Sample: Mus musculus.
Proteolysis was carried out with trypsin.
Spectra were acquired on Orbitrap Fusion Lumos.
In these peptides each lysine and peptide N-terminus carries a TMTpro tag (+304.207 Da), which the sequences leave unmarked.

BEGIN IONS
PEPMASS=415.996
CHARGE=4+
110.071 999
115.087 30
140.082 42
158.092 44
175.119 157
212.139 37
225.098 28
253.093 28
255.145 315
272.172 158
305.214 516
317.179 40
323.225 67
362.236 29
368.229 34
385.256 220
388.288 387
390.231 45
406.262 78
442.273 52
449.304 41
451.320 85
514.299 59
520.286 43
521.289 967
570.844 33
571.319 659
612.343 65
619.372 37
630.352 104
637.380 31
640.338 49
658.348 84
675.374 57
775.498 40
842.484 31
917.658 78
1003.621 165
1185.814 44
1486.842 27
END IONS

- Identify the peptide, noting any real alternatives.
  TDHKGELPR
Estimated probability: 0.99

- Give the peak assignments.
  110.07 (immonium H), 158.09 (y1-NH3), 175.12 (y1), 225.10 (internal DH-CO), 253.09 (internal DH), 255.15 (y2-NH3), 272.17 (y2), 305.21 (whole tag), 368.23 (y3-NH3), 385.26 (y3), 406.26 (b1), 514.30 (y4), 521.29 (b2), 570.84 (y7²⁺), 571.32 (y5), 619.37 (internal KGE), 630.35 (a3), 640.34 (b3-H2O), 658.35 (b3), 1003.62 (y6), 1486.84 (b8)

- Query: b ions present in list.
  b1, b2, b3 and b8.